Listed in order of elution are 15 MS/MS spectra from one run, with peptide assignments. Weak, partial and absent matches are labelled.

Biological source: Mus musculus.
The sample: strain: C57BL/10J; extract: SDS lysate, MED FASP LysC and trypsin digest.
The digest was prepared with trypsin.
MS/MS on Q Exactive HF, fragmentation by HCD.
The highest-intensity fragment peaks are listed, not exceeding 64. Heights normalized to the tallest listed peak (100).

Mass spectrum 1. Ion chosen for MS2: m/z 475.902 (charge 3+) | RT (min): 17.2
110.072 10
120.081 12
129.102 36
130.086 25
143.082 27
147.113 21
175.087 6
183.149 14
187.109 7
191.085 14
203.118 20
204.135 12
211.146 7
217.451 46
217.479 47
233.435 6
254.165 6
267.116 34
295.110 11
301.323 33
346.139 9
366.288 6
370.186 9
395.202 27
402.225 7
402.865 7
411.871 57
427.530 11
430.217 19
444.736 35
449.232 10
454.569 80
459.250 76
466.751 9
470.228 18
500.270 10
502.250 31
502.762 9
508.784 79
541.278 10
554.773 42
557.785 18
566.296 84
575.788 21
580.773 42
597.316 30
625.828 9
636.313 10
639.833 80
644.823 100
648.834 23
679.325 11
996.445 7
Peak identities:
- y1, 147.113
- y6 2+, 402.225
- y8 2+, 459.250
- y9 2+, 508.784
- y10 2+, 566.296
- y11 2+, 639.833
- b2, 295.110
- y1-H2O, 129.102
- y1-NH3, 130.086
- y9-NH3 2+, 500.270
- y10-NH3 2+, 557.785
- b3-CH4SO, 346.139
- a2, 267.116
- precursor-CH4SO 3+, 454.569
- precursor-NH3 3+, 470.228
- Imm-F, 120.081
Assignment: M[+15.9949]FDVGGQRSERK
Certainty: 0.99
Molecular formula: C58H96N20O20S | Order not fixed by the main ion series: Q7-R11

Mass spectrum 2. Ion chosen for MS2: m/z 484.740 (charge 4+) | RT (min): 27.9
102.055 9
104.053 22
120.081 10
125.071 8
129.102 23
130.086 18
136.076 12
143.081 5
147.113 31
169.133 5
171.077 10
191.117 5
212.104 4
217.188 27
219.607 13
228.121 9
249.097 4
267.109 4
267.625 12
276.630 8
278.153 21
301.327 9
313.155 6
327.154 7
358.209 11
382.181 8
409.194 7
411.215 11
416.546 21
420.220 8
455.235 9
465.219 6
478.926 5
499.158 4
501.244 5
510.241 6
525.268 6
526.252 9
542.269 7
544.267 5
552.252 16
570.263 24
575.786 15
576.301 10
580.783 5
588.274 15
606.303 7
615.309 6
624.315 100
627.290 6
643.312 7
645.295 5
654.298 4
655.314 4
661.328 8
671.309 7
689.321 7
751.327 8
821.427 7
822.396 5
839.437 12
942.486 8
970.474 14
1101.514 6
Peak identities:
- y1, 147.113
- y2, 278.153
- y3, 409.194
- y4, 510.241
- y6, 654.298
- y10 2+, 526.252
- y11 2+, 575.786
- y12 2+, 624.315
- y12 3+, 416.546
- b4, 501.244
- b5, 588.274
- b6, 689.321
- y1-H2O, 129.102
- y1-NH3, 130.086
- y12-H2O 2+, 615.309
- b3-H2O, 382.181
- b5-H2O, 570.263
- b6-H2O, 671.309
- b13-H2O 2+, 661.328
- a1, 102.055
- int PGG, 212.104
- Imm-M, 104.053
Assignment: ENRTSTPVRSPGGSTMMK
Certainty: 0.99
Molecular formula: C77H134N26O28S2 | Species: Mus musculus | Order not fixed by the main ion series: E1-T4, R9-G12, G13-S14

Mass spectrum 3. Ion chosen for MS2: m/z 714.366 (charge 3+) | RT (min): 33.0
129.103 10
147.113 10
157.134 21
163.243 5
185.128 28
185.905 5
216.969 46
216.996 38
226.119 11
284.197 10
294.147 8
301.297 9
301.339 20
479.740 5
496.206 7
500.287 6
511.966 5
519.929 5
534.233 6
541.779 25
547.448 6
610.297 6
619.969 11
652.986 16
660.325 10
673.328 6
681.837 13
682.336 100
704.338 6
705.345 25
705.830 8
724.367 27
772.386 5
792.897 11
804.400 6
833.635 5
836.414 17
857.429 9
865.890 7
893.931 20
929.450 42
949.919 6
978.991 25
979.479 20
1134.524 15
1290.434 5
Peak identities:
- y1, 147.113
- y12 2+, 724.367
- y13 2+, 792.897
- y14 2+, 836.414
- y15 2+, 893.931
- y16 2+, 929.450
- y16 3+, 619.969
- y17 2+, 978.991
- y17 3+, 652.986
- b2, 185.128
- b3, 284.197
- y1-H2O, 129.103
- y4-H2O, 500.287
- a2, 157.134
Assignment: ALVADSHPESERISMRQSK
Certainty: 0.90
Molecular formula: C88H149N29O31S | Species: Mus musculus | Order not fixed by the main ion series: A1-L2, P8-S18

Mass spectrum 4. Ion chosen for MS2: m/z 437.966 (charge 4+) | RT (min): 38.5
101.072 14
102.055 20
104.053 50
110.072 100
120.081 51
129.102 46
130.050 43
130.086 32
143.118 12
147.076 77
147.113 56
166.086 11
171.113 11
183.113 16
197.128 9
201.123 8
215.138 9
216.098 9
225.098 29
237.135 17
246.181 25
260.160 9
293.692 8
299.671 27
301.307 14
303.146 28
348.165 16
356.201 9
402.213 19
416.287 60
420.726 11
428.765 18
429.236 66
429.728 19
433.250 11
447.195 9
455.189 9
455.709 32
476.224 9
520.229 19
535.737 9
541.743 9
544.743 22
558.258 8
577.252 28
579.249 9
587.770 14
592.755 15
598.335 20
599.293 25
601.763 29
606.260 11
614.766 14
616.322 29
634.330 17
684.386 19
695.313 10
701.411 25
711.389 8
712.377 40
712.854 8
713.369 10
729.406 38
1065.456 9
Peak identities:
- y1, 147.113
- y2, 246.181
- y4, 416.287
- b2, 225.098
- b4, 455.189
- b9 2+, 544.743
- b10 2+, 601.763
- y1-H2O, 129.102
- y1-NH3, 130.086
- b9-H2O 2+, 535.737
- b10-H2O 2+, 592.755
- Imm-E, 102.055
- Imm-M, 104.053
- Imm-H, 110.072
- Imm-F, 120.081
Assignment: HSETFTRDNNMGLVK
Certainty: 0.99
Molecular formula: C73H117N23O25S | Order not fixed by the main ion series: H1-S2, E3-T4, F5-N9, G12-L13

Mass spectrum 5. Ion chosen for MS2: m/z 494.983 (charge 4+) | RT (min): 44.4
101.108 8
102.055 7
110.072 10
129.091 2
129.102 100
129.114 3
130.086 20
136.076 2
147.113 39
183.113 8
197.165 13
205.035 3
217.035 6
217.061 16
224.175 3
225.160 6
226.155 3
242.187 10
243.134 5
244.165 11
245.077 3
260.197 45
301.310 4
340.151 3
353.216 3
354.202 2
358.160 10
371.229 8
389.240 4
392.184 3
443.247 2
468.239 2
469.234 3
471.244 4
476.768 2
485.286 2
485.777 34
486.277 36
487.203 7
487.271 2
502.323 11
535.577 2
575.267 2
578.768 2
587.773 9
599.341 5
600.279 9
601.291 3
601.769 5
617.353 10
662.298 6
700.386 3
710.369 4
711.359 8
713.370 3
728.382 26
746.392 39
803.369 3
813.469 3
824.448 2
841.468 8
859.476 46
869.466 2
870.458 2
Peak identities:
- y1, 147.113
- y2, 244.165
- y5, 575.267
- y6, 662.298
- b3, 340.151
- b10 2+, 601.769
- b14 3+, 535.577
- y1-H2O, 129.102
- y1-NH3, 130.086
- y2-H2O, 226.155
- a2, 183.113
- Imm-K, 101.108
- Imm-E, 102.055
- Imm-H, 110.072
- Imm-R, 129.114
Assignment: [-17.0265]-QVEVRMHDSHLSSDEPK
Certainty: 0.90
Molecular formula: C82H129N25O30S | Species: Mus musculus | Order not fixed by the main ion series: Q1-E3, V4-H10, S13-D14
Apparently also in the isolation window: KLEDLELK/2 at m/z 494.29, with b2 242.187, y2 260.197, b3 371.229, y3 389.240, y4 502.323, b5 599.341, y5 617.353, b6 728.382, y6 746.392, b7 841.468, y7 859.476

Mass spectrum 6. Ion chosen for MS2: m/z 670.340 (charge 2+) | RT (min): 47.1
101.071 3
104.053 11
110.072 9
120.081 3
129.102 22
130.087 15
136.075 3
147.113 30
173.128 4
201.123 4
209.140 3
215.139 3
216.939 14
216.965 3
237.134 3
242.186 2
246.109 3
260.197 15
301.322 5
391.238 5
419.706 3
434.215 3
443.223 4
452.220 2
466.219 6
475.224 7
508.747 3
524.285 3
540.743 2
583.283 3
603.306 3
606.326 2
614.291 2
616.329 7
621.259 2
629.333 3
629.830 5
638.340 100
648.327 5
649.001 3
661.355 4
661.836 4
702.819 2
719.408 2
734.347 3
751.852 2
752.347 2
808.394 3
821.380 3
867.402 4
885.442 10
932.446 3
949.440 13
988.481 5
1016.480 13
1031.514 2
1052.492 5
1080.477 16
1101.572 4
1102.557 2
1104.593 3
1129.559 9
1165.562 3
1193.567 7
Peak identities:
- y1, 147.113
- y2, 260.197
- y3, 391.238
- y5, 606.326
- y6, 719.408
- b5, 621.259
- b6, 734.347
- b7, 821.380
- b8, 949.440
- b8 2+, 475.224
- b9, 1080.477
- b9 2+, 540.743
- b10, 1193.567
- y1-H2O, 129.102
- y1-NH3, 130.087
- y2-H2O, 242.186
- b8-CH4SO, 885.442
- b8-H2O 2+, 466.219
- b9-CH4SO, 1016.480
- b10-CH4SO, 1129.559
- a10, 1165.562
- precursor-CH4SO 2+, 638.340
- Imm-Q, 101.071
- Imm-M, 104.053
Assignment: TTM[+15.9949]RDLSQMLK
Certainty: 0.99
Molecular formula: C54H98N16O19S2 | Species: Mus musculus | Order not fixed by the main ion series: T1-D5

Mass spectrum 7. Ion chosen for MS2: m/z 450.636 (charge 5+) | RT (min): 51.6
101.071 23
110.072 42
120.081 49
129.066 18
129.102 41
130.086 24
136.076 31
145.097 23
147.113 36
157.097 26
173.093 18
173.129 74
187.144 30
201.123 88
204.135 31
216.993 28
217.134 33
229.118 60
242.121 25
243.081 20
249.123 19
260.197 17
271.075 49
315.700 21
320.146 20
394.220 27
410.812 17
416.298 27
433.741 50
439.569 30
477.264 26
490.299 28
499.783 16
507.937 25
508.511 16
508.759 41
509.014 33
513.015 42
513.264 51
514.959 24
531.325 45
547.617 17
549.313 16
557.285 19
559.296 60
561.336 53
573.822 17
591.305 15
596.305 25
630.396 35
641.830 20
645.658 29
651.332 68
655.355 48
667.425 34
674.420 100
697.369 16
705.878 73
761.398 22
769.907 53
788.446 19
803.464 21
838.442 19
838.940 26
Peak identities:
- y1, 147.113
- y2, 260.197
- y9 2+, 573.822
- y10 2+, 655.355
- y11 2+, 705.878
- y12 2+, 769.907
- y13 2+, 838.442
- y13 3+, 559.296
- y15 3+, 651.332
- b2, 201.123
- y1-H2O, 129.102
- y1-NH3, 130.086
- y11-NH3 2+, 697.369
- y12-NH3 2+, 761.398
- a2, 173.129
- Imm-Q, 101.071
- Imm-H, 110.072
- Imm-F, 120.081
- Imm-Y, 136.076
- y13 2+ M+1, 838.940
Assignment: ISPFEHQTYCQRTLREIK
Certainty: 0.99
Molecular formula: C99H157N29O29S | Order not fixed by the main ion series: I1-S2, F4-E5, C10-E16

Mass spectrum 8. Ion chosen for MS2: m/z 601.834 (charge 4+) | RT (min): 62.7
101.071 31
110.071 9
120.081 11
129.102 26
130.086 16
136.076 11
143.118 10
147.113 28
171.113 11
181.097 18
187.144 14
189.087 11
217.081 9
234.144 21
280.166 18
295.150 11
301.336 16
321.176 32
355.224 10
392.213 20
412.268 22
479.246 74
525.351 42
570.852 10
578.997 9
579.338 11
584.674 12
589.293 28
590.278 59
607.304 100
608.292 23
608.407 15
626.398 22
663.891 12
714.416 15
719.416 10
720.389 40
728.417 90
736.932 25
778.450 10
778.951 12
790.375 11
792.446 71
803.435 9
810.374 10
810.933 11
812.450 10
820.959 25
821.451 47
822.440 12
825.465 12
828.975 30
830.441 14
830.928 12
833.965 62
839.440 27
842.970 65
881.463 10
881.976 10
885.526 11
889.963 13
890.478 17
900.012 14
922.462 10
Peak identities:
- y1, 147.113
- y2, 234.144
- y3, 321.176
- y4, 392.213
- y5, 479.246
- y6, 607.304
- y7, 720.389
- y15 2+, 810.933
- y16 2+, 839.440
- y17 2+, 889.963
- b4, 412.268
- b5, 525.351
- b6, 626.398
- b11 2+, 570.852
- b13 2+, 663.891
- b14 2+, 728.417
- b15 2+, 792.446
- b16 2+, 842.970
- y1-H2O, 129.102
- y1-NH3, 130.086
- y6-H2O, 589.293
- y6-NH3, 590.278
- y6-H2O 2+, 295.150
- y16-H2O 2+, 830.441
- y16-NH3 2+, 830.928
- b7-H2O 2+, 355.224
- b14-H2O 2+, 719.416
- b16-H2O 2+, 833.965
- int SE-CO, 189.087
- int SE, 217.081
- Imm-Q, 101.071
Assignment: ARALLTTGSLRVSEQTLQSASSK
Certainty: 0.99
Molecular formula: C100H178N32O36 | Species: Mus musculus | Order not fixed by the main ion series: A1-L4, S9-R11, V12-S13

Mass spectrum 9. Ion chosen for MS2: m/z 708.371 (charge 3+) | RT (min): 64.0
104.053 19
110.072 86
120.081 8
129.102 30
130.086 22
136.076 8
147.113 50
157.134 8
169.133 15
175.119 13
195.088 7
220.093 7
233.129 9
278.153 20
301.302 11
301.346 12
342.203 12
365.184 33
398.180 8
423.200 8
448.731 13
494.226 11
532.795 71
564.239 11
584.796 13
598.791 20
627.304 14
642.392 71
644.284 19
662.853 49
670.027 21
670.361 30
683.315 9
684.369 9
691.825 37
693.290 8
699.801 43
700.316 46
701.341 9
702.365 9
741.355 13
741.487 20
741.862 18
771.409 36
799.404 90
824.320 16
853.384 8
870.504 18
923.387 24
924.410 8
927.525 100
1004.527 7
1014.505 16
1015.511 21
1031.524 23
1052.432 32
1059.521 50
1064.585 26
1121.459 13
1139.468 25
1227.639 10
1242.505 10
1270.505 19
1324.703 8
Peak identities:
- y1, 175.119
- y6, 642.392
- y8, 870.504
- y9, 927.525
- y10, 1064.585
- y10 2+, 532.795
- y11, 1227.639
- y12, 1324.703
- y12 2+, 662.853
- y20 3+, 670.027
- b9, 799.404
- b10 2+, 448.731
- b11, 1059.521
- b12 2+, 598.791
- b13 2+, 627.304
- b14 2+, 691.825
- b15 2+, 741.355
- b8-NH3, 683.315
- a9, 771.409
- a11, 1031.524
- precursor-H2O 3+, 702.365
- int HG, 195.088
- int PYH, 398.180
- int HGEV, 423.200
- Imm-H, 110.072
- Imm-Y, 136.076
- y20 3+ M+1, 670.361
- b15 2+ M+1, 741.862
Assignment: DARAASAGVPYHGEVPVSLAR
Certainty: 0.90
Molecular formula: C92H147N29O29 | Species: Mus musculus | Order not fixed by the main ion series: A2-V9, P16-A20

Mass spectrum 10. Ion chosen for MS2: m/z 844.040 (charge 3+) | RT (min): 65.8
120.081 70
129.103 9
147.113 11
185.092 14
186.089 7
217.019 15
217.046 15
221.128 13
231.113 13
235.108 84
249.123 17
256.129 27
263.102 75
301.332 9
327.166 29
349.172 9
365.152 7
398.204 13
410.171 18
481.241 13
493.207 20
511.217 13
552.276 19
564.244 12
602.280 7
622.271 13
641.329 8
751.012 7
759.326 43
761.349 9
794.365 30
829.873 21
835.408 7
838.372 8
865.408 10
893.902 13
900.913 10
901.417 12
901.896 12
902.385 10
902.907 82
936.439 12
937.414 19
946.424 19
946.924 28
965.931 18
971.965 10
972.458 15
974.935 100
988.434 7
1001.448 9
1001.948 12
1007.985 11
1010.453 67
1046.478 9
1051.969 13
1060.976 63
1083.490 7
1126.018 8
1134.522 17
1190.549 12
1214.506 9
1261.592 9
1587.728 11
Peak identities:
- y1, 147.113
- y3, 349.172
- y6, 622.271
- y7, 759.326
- y14 2+, 761.349
- y17 2+, 902.907
- y18 2+, 946.424
- y19 2+, 974.935
- y20 2+, 1010.453
- y21 2+, 1060.976
- b2, 263.102
- b3, 410.171
- b4, 511.217
- y1-H2O, 129.103
- y17-H2O 2+, 893.902
- y18-H2O 2+, 937.414
- y19-H2O 2+, 965.931
- y20-H2O 2+, 1001.448
- y20-NH3 2+, 1001.948
- y21-H2O 2+, 1051.969
- b4-H2O, 493.207
- b5-H2O, 564.244
- a2, 235.108
- precursor-NH3 3+, 838.372
- int SP, 185.092
- int FT-CO, 221.128
- int FT-H2O, 231.113
- int FT, 249.123
- Imm-F, 120.081
- y18 2+ M+1, 946.924
Assignment: DFFTAGSPGETAFRATDHGSESDK
Certainty: 0.90
Molecular formula: C108H156N30O41 | Order not fixed by the main ion series: D1-F2, P8-E10, T11-D17, G19-E21, S22-D23

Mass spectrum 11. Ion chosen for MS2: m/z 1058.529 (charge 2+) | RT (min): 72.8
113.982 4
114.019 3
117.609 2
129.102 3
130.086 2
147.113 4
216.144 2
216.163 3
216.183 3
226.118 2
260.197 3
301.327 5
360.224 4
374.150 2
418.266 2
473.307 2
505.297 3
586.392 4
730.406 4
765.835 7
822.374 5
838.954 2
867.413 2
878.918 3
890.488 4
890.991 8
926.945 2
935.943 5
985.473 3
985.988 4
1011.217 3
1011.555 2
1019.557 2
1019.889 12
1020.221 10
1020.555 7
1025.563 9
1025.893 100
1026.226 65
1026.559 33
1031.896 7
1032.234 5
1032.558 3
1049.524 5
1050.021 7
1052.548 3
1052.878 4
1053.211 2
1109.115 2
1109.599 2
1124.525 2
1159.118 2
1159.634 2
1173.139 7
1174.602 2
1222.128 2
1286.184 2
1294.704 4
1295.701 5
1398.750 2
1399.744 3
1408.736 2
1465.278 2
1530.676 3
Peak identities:
- y1, 147.113
- y3, 360.224
- y4, 473.307
- y5, 586.392
- b7, 867.413
- b9, 1124.525
- b12, 1530.676
- b12 2+, 765.835
- b13 2+, 822.374
- b14 2+, 878.918
- b15 2+, 935.943
- b16 2+, 985.473
- y1-H2O, 129.102
- y1-NH3, 130.086
- precursor-H2O 2+, 1049.524
- precursor-NH3 2+, 1050.021
Assignment: EEMARHLQEYQDLLNVK
Certainty: 0.90
Molecular formula: C91H146N26O30S | Species: Mus musculus | Order not fixed by the main ion series: E1-L7, Q8-E9, Y10-D12

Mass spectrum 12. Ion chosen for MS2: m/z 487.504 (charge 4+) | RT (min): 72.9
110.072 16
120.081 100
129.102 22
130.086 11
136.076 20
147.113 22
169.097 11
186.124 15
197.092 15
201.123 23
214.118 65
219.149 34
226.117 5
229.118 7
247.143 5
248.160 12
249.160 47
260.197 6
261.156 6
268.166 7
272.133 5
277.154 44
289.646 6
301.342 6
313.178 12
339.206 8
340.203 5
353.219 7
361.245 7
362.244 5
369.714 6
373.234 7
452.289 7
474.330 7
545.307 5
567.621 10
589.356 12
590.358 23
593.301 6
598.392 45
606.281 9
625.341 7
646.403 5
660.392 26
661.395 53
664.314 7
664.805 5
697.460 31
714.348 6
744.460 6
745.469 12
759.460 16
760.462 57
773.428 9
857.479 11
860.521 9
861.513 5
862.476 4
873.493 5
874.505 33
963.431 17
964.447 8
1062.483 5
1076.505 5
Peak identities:
- y1, 147.113
- y2, 261.156
- y5, 625.341
- y5 2+, 313.178
- y6 2+, 369.714
- y14 3+, 567.621
- b2, 247.143
- y1-H2O, 129.102
- y1-NH3, 130.086
- a2, 219.149
- Imm-H, 110.072
- Imm-F, 120.081
Assignment: FVGNRMFIEDLHNLNK
Certainty: 0.90
Molecular formula: C87H135N25O24S | Species: Mus musculus | Order not fixed by the main ion series: F1-V2, G3-D10, H12-L14

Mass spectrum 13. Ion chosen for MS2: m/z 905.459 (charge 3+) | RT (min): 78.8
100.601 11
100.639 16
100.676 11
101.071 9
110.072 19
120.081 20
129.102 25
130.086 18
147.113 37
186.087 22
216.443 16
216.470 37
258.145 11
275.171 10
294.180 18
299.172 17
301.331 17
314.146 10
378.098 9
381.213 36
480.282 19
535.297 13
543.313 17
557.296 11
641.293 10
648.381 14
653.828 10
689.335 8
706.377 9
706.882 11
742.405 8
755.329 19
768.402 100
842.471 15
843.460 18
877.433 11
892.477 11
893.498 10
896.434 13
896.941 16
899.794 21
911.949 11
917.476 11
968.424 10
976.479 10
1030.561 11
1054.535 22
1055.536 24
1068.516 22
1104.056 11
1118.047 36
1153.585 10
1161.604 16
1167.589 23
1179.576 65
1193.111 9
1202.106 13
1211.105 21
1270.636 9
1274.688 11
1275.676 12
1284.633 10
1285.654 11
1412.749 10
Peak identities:
- y1, 147.113
- y2, 294.180
- y3, 381.213
- y4, 480.282
- y13 2+, 768.402
- y19 2+, 1104.056
- b2, 186.087
- b3, 314.146
- b11, 1179.576
- b16 2+, 911.949
- b19 2+, 1068.516
- b20 2+, 1118.047
- b21 2+, 1167.589
- b22 2+, 1211.105
- b23 2+, 1284.633
- y1-H2O, 129.102
- y1-NH3, 130.086
- b22-H2O 2+, 1202.106
- precursor-NH3 3+, 899.794
- Imm-Q, 101.071
- Imm-F, 120.081
Assignment: NAQPPIRDATDLRENMQNAVVSFK
Certainty: 0.90
Molecular formula: C115H188N36O38S | Species: Mus musculus | Order not fixed by the main ion series: N1-A2, I6-D11, L12-M16, Q17-A19
Apparently also in the isolation window: ANIVHLMLSSPEQIQK/2 at m/z 904.49, with y2 275.171, b3 299.172, b5 535.297, b6 648.381, y6 742.405

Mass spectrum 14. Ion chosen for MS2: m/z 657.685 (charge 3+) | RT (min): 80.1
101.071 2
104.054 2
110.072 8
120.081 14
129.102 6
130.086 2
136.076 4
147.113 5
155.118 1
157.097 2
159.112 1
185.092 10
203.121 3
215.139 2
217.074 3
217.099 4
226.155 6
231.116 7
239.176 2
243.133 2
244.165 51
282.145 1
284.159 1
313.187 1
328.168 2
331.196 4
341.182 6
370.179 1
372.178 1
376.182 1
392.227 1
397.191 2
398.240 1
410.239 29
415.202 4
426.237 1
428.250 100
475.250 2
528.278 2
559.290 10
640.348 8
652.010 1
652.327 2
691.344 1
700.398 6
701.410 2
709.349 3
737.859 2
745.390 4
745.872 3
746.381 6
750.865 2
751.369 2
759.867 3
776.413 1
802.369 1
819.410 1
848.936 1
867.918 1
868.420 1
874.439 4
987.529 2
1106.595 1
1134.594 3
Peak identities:
- y1, 147.113
- y6, 700.398
- y12 2+, 737.859
- b7, 874.439
- b8, 987.529
- b9, 1134.594
- b14 2+, 848.936
- y1-H2O, 129.102
- y1-NH3, 130.086
- b9-NH3 2+, 559.290
- a9, 1106.595
- precursor-NH3 3+, 652.010
- Imm-Q, 101.071
- Imm-H, 110.072
- Imm-F, 120.081
Assignment: IQRVDFDIFHPSLQQK
Certainty: 0.90
Molecular formula: C90H139N25O25 | Species: Mus musculus | Order not fixed by the main ion series: I1-V4, D5-D7, P11-Q14

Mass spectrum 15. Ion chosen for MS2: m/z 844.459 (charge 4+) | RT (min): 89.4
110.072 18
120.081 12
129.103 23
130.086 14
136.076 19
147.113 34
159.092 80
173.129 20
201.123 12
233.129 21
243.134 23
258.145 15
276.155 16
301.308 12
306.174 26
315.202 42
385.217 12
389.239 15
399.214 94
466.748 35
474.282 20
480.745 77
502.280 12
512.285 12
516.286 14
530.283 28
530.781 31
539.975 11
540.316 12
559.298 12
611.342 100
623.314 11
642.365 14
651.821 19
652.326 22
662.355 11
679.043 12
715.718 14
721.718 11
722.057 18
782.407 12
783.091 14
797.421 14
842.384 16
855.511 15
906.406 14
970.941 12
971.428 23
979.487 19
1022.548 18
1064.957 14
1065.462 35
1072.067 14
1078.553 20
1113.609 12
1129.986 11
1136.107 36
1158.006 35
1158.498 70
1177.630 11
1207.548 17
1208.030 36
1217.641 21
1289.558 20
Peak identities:
- y1, 147.113
- y3, 315.202
- y6, 642.365
- y20 3+, 722.057
- b14 3+, 502.280
- b15 3+, 539.975
- b20 3+, 721.718
- y1-H2O, 129.103
- y1-NH3, 130.086
- y2-NH3, 201.123
- y12-H2O 2+, 662.355
- Imm-H, 110.072
Assignment: GRLIQLSRDATGHVLLTDSELSLQEPMVPAK
Certainty: 0.60
Competing matches: another sequence or form (confidence 0.40)
Apparently also in the isolation window: RAFVHWYVGEGMEEGEFSEAREDMAALEK/4 at m/z 844.14, with y2 276.155, y3 389.239, b4 474.282, b5 611.342, b6 797.421